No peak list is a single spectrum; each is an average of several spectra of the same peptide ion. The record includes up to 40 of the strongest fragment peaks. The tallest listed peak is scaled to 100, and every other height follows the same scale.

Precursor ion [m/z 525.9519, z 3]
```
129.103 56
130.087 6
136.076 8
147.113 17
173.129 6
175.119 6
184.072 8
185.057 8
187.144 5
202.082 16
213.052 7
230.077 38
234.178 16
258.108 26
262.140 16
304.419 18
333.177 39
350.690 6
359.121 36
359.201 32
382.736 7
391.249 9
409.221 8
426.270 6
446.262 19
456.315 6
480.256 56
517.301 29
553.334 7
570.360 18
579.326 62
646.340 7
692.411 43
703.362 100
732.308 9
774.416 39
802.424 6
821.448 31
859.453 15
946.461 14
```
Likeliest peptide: KITLNM[Oxidation]GVGEAIADK
Match confidence: 0.99
Also possible: none close
Chemical formula: C67H118N18O23S
Intensity explained: 52%
Backbone bonds with an ion: 11 of 14
Labelled peaks: {"129.103": "y1-H2O", "130.087": "y1-NH3", "147.113": "y1", "258.108": "GEA internal", "262.140": "y2", "333.177": "y3", "350.690": "b6-NH3 2+", "359.201": "b6 2+", "446.262": "y4", "456.315": "b4", "517.301": "y5", "553.334": "b5-NH3", "570.360": "b5", "646.340": "y6", "703.362": "y7", "774.416": "b7", "802.424": "y8", "859.453": "y9"}

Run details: The sample is from Escherichia coli. MS/MS fragmentation: HCD.